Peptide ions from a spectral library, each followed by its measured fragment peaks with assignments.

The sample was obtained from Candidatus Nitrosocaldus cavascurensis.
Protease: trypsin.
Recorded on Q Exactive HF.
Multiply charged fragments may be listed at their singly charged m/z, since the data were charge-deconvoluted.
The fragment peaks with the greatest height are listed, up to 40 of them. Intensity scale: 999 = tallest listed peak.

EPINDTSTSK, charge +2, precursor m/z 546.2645
84.081;126 [Imm-K-NH3]
86.097;999 [Imm-L/I]
110.072;67
129.102;181 [y1-H2O]
130.086;48 [y1-NH3]
147.113;129 [y1]
151.084;92
158.964;887
175.119;91
181.097;239
183.113;57
183.149;61
199.108;87 [a2]
209.092;407 [b2-H2O]
210.512;108
234.145;100 [y2]
280.911;58
294.181;68
335.192;102 [y3]
391.198;78
422.224;100 [y4]
450.864;52
452.858;51
483.236;106
523.273;251 [y5]
529.244;48
537.278;80
537.763;82
638.296;268 [y6]
735.316;159 [y7-NH3]
752.341;663 [y7]
763.315;54
865.423;192 [y8]
876.392;87
943.483;146
962.479;151 [y9]
1032.488;151
1071.577;261
1075.500;71
1090.572;413
Probability correct: 99%

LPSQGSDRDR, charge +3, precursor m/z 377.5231
84.081;20
85.065;21
86.097;331 [Imm-L/I]
91.058;16
105.066;22
112.087;29 [Imm-R-NH3]
129.102;32
149.023;28
157.097;31 [internal PS-CO]
158.964;21
175.119;83 [y1]
183.149;29 [a2]
185.092;27 [internal PS]
211.144;18 [b2]
216.098;25 [internal SQ]
223.627;38 [y3++]
280.910;418
282.935;17
298.921;815
329.205;21
333.144;19
338.882;16
353.166;40 [y6++]
357.893;20
358.887;205
359.028;36
359.064;65
374.902;53
399.676;21
408.683;36 [y7-NH3++]
451.707;25 [y8-H2O++]
465.704;29
688.301;32 [y6-NH3]
746.305;24
833.386;86 [y7]
843.356;25
920.418;758 [y8]
999.458;117 [y9-H2O]
1013.571;15
1017.470;999 [y9]
Probability correct: 99%

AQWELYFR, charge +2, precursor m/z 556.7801
84.081;74
86.097;256 [Imm-L/I]
89.071;392
120.081;281 [Imm-F]
129.102;63
136.075;89 [Imm-Y]
158.964;53
159.091;165 [Imm-W]
166.049;60
170.059;49
172.107;49 [a2]
175.119;195 [y1]
183.076;287 [b2-NH3]
191.118;48
200.103;388 [b2]
210.030;55
210.043;95
219.112;50
229.154;131
257.149;72
259.180;41
298.117;47 [internal WE-H2O]
303.857;56
304.161;41
305.160;46 [y2-NH3]
310.175;46
316.128;56 [internal WE]
328.186;51
444.219;49
485.249;144 [y3]
512.254;57 [y7-H2O++]
598.333;329 [y4]
671.345;92
727.373;240 [y5]
784.428;128
855.465;171
913.454;999 [y6]
917.468;52
1024.482;61 [y7-NH3]
1095.551;326
Probability correct: 99%

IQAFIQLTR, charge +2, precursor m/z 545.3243
84.081;37
86.097;936 [Imm-L/I]
101.071;31 [Imm-Q]
120.081;196 [Imm-F]
128.107;29
129.102;73
131.118;235
136.076;28
147.113;32
158.964;627
173.128;23
175.119;71 [y1]
187.144;23
200.102;28 [internal QA]
201.123;26
208.097;43
213.086;29
214.155;25 [a2]
225.124;93 [b2-NH3]
230.114;242
242.136;21
242.150;305 [b2]
276.166;31 [y2]
300.134;19
313.187;89 [b3]
343.198;23 [internal QLT]
389.250;43 [y3]
446.239;79
517.309;130 [y4]
630.394;147 [y5]
644.321;67
687.378;24
747.402;30
777.462;264 [y6]
784.433;108
848.499;999 [y7]
860.484;60
958.544;168 [y8-H2O]
959.531;125 [y8-NH3]
976.557;101 [y8]
Probability correct: 99%